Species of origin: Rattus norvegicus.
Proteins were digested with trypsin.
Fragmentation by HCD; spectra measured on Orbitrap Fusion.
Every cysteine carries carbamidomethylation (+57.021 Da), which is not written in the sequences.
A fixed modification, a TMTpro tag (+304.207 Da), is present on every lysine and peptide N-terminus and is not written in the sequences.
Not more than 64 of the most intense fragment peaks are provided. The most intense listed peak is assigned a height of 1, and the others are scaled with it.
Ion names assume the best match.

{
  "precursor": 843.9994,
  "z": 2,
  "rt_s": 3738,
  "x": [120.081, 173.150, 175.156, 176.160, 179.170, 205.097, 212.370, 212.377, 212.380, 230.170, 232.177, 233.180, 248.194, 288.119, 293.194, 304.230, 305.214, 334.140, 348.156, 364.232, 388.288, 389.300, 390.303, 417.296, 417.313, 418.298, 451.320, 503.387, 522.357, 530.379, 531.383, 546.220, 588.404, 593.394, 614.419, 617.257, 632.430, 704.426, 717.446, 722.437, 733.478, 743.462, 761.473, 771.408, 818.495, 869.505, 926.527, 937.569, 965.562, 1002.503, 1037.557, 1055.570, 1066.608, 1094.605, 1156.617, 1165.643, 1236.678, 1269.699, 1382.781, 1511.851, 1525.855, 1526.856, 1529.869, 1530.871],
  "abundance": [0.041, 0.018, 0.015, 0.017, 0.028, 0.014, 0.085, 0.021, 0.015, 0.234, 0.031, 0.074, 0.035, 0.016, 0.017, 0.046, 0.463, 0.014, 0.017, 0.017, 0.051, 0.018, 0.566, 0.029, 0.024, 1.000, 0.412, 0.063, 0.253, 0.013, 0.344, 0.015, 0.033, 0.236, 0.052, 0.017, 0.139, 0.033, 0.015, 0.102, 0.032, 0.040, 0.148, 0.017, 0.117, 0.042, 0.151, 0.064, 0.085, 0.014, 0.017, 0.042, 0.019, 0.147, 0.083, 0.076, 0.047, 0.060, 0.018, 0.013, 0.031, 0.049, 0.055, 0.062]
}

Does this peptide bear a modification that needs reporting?
No, nothing to report.

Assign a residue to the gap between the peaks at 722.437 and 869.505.
The residue matching the gap of 147.068 is phenylalanine (F), residue mass 147.068.

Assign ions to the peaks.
[(418.30, "b1"), (390.30, "a1"), (305.21, "tag ion"), (451.32, "y1"), (531.38, "b2"), (522.36, "y2"), (593.39, "y3"), (926.53, "y6"), (761.47, "b4"), (1094.61, "b7"), (632.43, "b3"), (818.50, "b5"), (722.44, "y4"), (965.56, "b6"), (1156.62, "y8"), (1165.64, "b8"), (937.57, "a6"), (503.39, "a2"), (1269.70, "y9"), (614.42, "b3-H2O"), (1236.68, "b9"), (1055.57, "y7"), (869.51, "y5"), (120.08, "Imm-F"), (743.46, "b4-H2O"), (704.43, "y4-H2O"), (733.48, "a4"), (1066.61, "a7"), (1037.56, "y7-H2O"), (348.16, "int(FEA)"), (288.12, "int(TEG)"), (205.10, "int(GF)"), (334.14, "int(EGF)")]

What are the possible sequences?
IITEGFEAAK (prob. 0.99)